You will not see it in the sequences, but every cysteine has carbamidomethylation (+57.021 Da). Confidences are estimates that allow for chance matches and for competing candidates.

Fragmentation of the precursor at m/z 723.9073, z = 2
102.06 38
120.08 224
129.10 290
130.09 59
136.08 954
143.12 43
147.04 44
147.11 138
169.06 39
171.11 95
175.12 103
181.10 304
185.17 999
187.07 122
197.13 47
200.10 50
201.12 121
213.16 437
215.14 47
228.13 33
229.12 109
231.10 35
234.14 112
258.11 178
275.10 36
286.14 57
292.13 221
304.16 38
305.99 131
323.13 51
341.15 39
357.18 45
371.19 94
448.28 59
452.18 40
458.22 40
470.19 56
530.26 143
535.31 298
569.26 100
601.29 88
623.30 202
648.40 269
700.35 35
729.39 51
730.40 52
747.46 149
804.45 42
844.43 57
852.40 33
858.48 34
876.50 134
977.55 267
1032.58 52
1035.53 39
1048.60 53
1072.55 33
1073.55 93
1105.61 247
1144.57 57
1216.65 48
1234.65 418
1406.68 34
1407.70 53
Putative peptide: IVEGATEVISTLSK
Probability correct: 99%
Not ruled out: nothing close
PTMs: none
Elemental formula: C63H111N15O23
Precursor mass error: +1.6 ppm
Share of listed intensity explained: 56%
Backbone bonds with an ion: 11 of 13
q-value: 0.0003
Source protein: Nucleotidase (CD630_03500, Q18D90)
Residues: 70-83
Species: Clostridioides difficile
Neutral mass: 1445.800 Da
Order not shown by the fragments: I1-V2, T11-L12
Ion assignments: 102.06 E immonium; 129.10 y1-H2O; 130.09 y1-NH3; 147.11 y1; 169.06 internal-EG-H2O; 185.17 a2; 187.07 internal-EG; 197.13 internal-TL-H2O; 201.12 internal-IS; 213.16 b2; 215.14 internal-TL; 229.12 internal-VE; 231.10 internal-TE; 234.14 y2; 258.11 internal-EGA; 286.14 internal-VEG; 357.18 internal-VEGA; 448.28 y4; 535.31 y5; 648.40 y6; 700.35 b7; 747.46 y7; 876.50 y8; 977.55 y9; 1048.60 y10; 1105.61 y11; 1216.65 y12-H2O; 1234.65 y12

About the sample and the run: This sample is of Clostridioides difficile 630 origin. The sample: strain: 630; material: spores; extract: total spore proteins, urea 8 M. Cleavage enzyme: trypsin. Instrument: Q Exactive HF (fragmentation by HCD).